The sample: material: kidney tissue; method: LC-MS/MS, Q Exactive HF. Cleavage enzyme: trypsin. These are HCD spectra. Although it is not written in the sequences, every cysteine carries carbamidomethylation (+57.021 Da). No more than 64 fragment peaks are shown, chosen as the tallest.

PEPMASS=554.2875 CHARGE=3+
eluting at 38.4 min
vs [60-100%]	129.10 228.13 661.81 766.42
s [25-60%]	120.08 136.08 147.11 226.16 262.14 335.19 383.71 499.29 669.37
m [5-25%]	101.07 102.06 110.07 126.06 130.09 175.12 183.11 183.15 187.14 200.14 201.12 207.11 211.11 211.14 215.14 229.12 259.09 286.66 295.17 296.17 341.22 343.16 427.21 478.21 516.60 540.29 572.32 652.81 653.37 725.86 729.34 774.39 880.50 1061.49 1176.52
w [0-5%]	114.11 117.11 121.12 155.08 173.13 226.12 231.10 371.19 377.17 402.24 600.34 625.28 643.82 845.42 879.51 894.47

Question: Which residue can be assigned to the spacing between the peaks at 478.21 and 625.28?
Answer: The residue matching the gap of 147.07 is phenylalanine (F), residue mass 147.07.

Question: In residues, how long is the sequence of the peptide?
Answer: Peptide length = 14 residues.

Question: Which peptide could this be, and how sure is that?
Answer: LPKPSRDELFTDDK
Probability correct: 0.99

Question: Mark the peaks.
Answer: 102.06: immonium E, 120.08: immonium F, 129.10: y1-H2O, 130.09: y1-NH3, 147.11: y1, 183.15: a2, 211.14: b2, 231.10: y4-NH3 2+, 262.14: y2, 377.17: y3, 478.21: y4, 516.60: y13 3+, 625.28: y5, 652.81: y11-H2O 2+, 661.81: y11 2+, 725.86: y12 2+, 774.39: y13 2+